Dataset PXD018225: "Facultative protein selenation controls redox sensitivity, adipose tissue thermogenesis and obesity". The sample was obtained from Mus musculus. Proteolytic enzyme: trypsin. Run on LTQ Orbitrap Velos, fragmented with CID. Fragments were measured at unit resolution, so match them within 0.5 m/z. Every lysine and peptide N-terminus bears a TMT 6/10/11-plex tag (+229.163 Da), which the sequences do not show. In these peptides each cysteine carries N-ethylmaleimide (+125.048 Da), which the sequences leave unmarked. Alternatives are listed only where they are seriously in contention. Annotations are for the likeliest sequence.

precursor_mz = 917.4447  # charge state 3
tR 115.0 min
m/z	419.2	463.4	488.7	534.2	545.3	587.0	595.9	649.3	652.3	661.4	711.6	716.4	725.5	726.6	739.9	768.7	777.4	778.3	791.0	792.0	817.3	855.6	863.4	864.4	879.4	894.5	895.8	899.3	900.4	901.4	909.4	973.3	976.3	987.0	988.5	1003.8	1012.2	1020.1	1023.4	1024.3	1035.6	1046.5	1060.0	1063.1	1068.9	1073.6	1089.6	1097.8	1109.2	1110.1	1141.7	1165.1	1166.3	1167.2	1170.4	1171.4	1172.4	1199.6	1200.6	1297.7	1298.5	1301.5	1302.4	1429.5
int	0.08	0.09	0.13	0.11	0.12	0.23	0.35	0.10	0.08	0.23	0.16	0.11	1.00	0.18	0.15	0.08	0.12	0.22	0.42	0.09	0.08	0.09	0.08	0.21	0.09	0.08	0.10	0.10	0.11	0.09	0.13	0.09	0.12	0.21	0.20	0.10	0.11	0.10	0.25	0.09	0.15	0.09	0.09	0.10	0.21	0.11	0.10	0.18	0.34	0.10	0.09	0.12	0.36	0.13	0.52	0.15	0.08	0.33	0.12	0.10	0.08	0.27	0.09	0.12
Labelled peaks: 419.2 -> y3 | 488.7 -> b4++ | 534.2 -> y4 | 545.3 -> b5++ | 595.9 -> b6++ | 649.3 -> y5 | 661.4 -> b7++ | 725.5 -> b8++ | 778.3 -> y6 | 791.0 -> b9++ | 855.6 -> b10-H2O++ | 864.4 -> b10++ | 909.4 -> y7 | 987.0 -> b12++ | 1023.4 -> y8 | 1024.3 -> y8 isotope | 1089.6 -> b5 | 1109.2 -> b14++ | 1166.3 -> b15++ | 1170.4 -> y9 | 1171.4 -> y9 isotope | 1301.5 -> y10 | 1302.4 -> y10 isotope | 1429.5 -> y11
Leading candidate: KMEELTMQMFNMEDDMLR
Confidence: 99%
Competing matches: none
Monoisotopic mass: 2749.3023 Da
Mass error: +3.6 ppm
Explained intensity: 54%
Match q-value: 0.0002
Measured neutral mass: 2749.312 Da